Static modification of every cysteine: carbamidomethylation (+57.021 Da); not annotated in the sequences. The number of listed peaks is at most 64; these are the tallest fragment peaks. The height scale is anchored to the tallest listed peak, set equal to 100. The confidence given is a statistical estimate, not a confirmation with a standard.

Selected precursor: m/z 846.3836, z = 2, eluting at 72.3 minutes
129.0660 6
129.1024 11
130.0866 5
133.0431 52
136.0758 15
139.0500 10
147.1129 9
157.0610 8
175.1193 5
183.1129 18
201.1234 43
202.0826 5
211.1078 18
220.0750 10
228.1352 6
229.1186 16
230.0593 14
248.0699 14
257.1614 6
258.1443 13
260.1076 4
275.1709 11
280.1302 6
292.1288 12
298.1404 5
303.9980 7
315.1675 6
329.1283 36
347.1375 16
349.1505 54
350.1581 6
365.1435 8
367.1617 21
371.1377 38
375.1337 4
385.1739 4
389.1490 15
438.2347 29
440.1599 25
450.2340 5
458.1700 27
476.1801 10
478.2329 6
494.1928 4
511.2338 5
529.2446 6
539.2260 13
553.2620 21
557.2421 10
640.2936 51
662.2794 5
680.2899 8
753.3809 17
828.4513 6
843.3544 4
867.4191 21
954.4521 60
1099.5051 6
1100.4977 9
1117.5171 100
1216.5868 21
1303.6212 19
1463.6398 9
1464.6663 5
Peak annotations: 147.1129 (y1 +K), 275.1709 (y2 +Q), 438.2347 (y3 +Y), 553.2620 (y4 +D), 640.2936 (y5 +S), 753.3809 (y6 +I), 867.4191 (y7 +N), 954.4521 (y8 +S), 1117.5171 (y9 +Y), 1216.5868 (y10 +V), 1303.6212 (y11 +S), 1463.6398 (y12 +C), 229.1186 (b2 +EV), 389.1490 (b3 +C), 476.1801 (b4 +S), 129.1024 (y1-H2O), 130.0866 (y1-NH3), 257.1614 (y2-H2O), 258.1443 (y2-NH3), 1099.5051 (y9-H2O), 1100.4977 (y9-NH3), 211.1078 (b2-H2O), 371.1377 (b3-H2O), 458.1700 (b4-H2O), 557.2421 (b5-H2O), 201.1234 (a2), 202.0826 (int(SN)), 220.0750 (int(CS-CO)), 228.1352 (int(NI)), 230.0593 (int(CS-H2O)), 248.0699 (int(CS)), 260.1076 (int(VC)), 292.1288 (int(YQ)), 315.1675 (int(SNI)), 329.1283 (int(VCS-H2O)), 347.1375 (int(VCS)), 365.1435 (int(YSN)), 478.2329 (int(YSNI)), 133.0431 (imm C(cam)), 136.0758 (imm Y)
Interpretation: EVCSVYSNISDYQK
Estimated confidence: firm
Chemical formula: C72H110N18O27S | Theoretical neutral mass: 1690.7509 Da | Mass error: +1.1 ppm | Precursor neutral mass: 1690.753 Da | Order taken from the database: E1-V2

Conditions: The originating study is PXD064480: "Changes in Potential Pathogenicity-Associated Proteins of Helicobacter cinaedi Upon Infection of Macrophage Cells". The origin of the sample is Helicobacter cinaedi CCUG 18818 = ATCC BAA-847. Sample details: strain: ATCC BAA-847. Digestion protease: trypsin. Analysis was carried out on Q Exactive HF.